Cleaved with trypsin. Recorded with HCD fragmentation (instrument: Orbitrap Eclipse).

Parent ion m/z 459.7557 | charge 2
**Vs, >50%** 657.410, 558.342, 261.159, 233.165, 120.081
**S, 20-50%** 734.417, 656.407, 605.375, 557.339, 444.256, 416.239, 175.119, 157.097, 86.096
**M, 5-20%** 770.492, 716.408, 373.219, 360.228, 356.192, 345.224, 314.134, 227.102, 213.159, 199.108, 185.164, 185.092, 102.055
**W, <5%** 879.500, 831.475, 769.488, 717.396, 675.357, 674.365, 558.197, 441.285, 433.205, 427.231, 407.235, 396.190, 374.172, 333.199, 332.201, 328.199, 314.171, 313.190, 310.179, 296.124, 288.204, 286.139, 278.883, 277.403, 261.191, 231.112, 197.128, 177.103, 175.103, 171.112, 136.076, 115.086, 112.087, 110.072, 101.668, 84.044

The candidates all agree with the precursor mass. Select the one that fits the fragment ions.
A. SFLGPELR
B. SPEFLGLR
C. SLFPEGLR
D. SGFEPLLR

Pick B, SPEFLGLR.

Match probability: 99%
Fragment ions:
84.044 immonium E-H2O
86.096 immonium L/I
102.055 immonium E
112.087 immonium R-NH3
120.081 immonium F
157.097 a2
175.119 y1
185.092 b2
286.139 a3
288.204 y2
296.124 b3-H2O
314.134 b3
328.199 y3-NH3
345.224 y3
374.172 PEF internal
407.235 y7-H2O++
416.239 y7++
441.285 y4-NH3
605.375 y5
716.408 y6-H2O
717.396 y6-NH3
734.417 y6
831.475 y7
Likely co-fragmented peptide: FLVLAPTR/2 at m/z 458.78, with b2 261.159, b3 360.228, y3 373.219, y4 444.256, y5 557.339, y6 656.407, y7 769.488